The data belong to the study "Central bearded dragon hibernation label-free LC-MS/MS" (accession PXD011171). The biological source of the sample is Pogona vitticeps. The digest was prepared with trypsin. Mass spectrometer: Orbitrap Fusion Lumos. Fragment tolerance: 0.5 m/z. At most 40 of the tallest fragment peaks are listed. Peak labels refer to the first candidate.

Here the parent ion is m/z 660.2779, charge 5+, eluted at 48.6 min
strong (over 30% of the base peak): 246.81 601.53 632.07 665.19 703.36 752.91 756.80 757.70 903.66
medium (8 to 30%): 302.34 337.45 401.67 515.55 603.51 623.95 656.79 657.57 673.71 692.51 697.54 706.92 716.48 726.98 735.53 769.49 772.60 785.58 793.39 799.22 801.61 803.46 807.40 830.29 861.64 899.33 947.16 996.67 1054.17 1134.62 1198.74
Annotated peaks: 601.53 y5; 801.61 y7; 623.95 y11^2; 692.51 y12^2; 772.60 y13^2; 515.55 y13^3; 830.29 y14^2; 903.66 y15^2; 996.67 y17^2; 1054.17 y18^2; 703.36 y18^3; 1198.74 y20^2; 861.64 y21^3; 603.51 b5; 302.34 b5^2; 716.48 b6; 899.33 y22^3 or y8-NH3; 656.79 precursor-H2O^5
Match: C[Carbamidomethyl]LSNKLWEC[Carbamidomethyl]DGEFDC[Carbamidomethyl]HDQSDEAPKNSR
Confidence: high, 90%
Mods: carbamidomethylation on C1, carbamidomethylation on C9 and carbamidomethylation on C15 | Calculated monoisotopic mass: 3296.3557 Da | Mass error: -0.8 ppm | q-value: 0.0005 | Species: Pogona vitticeps